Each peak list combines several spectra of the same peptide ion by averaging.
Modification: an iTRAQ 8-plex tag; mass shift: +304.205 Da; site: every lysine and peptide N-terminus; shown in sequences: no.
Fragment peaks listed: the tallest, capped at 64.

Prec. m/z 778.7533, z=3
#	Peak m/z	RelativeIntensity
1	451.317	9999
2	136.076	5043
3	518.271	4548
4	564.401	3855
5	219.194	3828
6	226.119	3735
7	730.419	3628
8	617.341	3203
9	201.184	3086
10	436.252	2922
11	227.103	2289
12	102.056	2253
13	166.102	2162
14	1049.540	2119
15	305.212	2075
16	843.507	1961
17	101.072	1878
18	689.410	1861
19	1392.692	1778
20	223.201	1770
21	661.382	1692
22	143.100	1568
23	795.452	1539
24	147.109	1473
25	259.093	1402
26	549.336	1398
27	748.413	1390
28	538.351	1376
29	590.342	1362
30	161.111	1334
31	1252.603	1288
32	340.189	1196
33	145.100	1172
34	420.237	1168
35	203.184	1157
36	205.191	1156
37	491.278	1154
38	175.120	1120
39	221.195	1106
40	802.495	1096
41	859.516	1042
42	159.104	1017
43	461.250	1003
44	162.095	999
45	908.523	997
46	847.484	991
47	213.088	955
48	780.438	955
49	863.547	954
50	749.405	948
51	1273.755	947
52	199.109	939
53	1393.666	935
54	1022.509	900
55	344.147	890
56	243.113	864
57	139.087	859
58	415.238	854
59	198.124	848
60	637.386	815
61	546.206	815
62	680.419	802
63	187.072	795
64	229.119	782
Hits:
- DAGLSVSDIDDVILVGGQTR | secure, 99%
Modified residues: only the fixed ones
Elemental formula: C92[13C]7H168N27[15N]O36
Monoisotopic mass: 2333.2381 Da
Matched intensity: 29%
Cleavages seen: 13 of 19
Peak annotations: 101.072 -> Q immonium | 175.120 -> y1 | 243.113 -> internal GGQ | 305.212 -> cleaved tag | 344.147 -> internal DID | 420.237 -> b1 | 461.250 -> y4 | 491.278 -> b2 | 518.271 -> y5 | 617.341 -> y6 | 661.382 -> b4 | 730.419 -> y7 | 748.413 -> b5 | 749.405 -> b5 iso1 | 843.507 -> y8 | 847.484 -> b6 | 1049.540 -> b8 | 1392.692 -> b11

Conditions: Sample from Escherichia coli. For these spectra the fragmentation method was HCD.